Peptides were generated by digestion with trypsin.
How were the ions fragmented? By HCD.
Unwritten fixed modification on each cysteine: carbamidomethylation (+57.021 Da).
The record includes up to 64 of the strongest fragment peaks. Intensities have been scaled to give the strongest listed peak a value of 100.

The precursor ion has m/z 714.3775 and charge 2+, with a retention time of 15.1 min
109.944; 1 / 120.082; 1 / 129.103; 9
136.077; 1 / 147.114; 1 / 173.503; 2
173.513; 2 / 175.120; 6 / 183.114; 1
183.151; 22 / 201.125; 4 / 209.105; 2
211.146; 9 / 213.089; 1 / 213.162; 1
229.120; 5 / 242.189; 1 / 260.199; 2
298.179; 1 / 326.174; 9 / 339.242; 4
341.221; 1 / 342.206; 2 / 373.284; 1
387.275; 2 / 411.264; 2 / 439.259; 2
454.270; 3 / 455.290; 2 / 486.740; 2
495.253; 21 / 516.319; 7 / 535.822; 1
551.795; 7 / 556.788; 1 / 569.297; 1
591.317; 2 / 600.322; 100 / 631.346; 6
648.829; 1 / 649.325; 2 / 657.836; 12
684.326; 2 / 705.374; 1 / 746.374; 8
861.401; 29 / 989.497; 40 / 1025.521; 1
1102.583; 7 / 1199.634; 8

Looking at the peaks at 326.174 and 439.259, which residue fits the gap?
The difference is 113.085, which corresponds to leucine or isoleucine (L/I), residue mass 113.084.

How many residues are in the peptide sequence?
It contains 12 residues.

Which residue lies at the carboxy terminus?
Arginine, written R.

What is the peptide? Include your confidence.
- LDPIKDDDELVR | 99%

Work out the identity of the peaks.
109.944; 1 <none> / 120.082; 1 <none> / 129.103; 9 <none>
136.077; 1 <none> / 147.114; 1 <none> / 173.503; 2 <none>
173.513; 2 <none> / 175.120; 6 <y1> / 183.114; 1 <none>
183.151; 22 <PI-CO internal> / 201.125; 4 <a2> / 209.105; 2 <none>
211.146; 9 <PI internal> / 213.089; 1 <DP internal> / 213.162; 1 <LV internal>
229.120; 5 <b2> / 242.189; 1 <IK internal> / 260.199; 2 <none>
298.179; 1 <a3> / 326.174; 9 <b3> / 339.242; 4 <PIK internal>
341.221; 1 <none> / 342.206; 2 <ELV internal> / 373.284; 1 <none>
387.275; 2 <y3> / 411.264; 2 <a4> / 439.259; 2 <b4>
454.270; 3 <DPIK internal> / 455.290; 2 <none> / 486.740; 2 <y8-NH3++>
495.253; 21 <y8++> / 516.319; 7 <y4> / 535.822; 1 <none>
551.795; 7 <y9++> / 556.788; 1 <none> / 569.297; 1 <PIKDD internal>
591.317; 2 <y10-H2O++> / 600.322; 100 <y10++> / 631.346; 6 <y5>
648.829; 1 <y11-H2O++> / 649.325; 2 <y11-NH3++> / 657.836; 12 <y11++>
684.326; 2 <PIKDDD internal> / 705.374; 1 <parent-H2O++> / 746.374; 8 <y6>
861.401; 29 <y7> / 989.497; 40 <y8> / 1025.521; 1 <none>
1102.583; 7 <y9> / 1199.634; 8 <y10>

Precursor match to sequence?
The calculated m/z comes out at 714.3725, for an error of +7.1 ppm.

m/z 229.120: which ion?
m/z 229.120 is b2: the first 2 residues (LD), charge 1+.

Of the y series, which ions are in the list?
y1, y3, y4, y5, y6, y7, y8, y9, y10 and y11.

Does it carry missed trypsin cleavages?
1, located after K5.